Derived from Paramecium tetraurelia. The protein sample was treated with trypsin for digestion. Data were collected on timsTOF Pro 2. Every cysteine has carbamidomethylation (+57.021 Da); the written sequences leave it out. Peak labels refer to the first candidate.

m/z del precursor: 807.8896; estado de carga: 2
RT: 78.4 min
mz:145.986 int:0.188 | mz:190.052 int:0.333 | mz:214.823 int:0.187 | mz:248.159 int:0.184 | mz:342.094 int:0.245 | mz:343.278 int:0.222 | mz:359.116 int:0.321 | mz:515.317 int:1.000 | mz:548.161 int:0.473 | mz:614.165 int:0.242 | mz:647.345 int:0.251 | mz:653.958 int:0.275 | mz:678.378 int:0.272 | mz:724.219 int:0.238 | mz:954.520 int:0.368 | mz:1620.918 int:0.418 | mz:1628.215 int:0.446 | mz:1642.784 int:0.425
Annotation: b(1) 190.052; y(2) 248.159; int DQD 359.116; y(5) 515.317; b(4) 548.161; y(6) 678.378; y(8) 954.520
ID: [+42.0106]-M[+15.9949]DQDLYIYPGITK, almost certain
PTMs: acetylation on the N-terminus and oxidation on M1
Elemental formula: C73H111N15O24S
Calculated monoisotopic mass: 1613.7647 Da
Error: -0.0 ppm
Share of listed intensity explained: 48%
Backbone bonds with an ion: 6 of 12
Protein match: Uncharacterized protein (GSPATT00011501001, A0CYN3)
Organism: Paramecium tetraurelia
Observed mass: 1613.765 Da
Stretches of unproven order: D2-D4, Y6-I7, P9-I11, T12-K13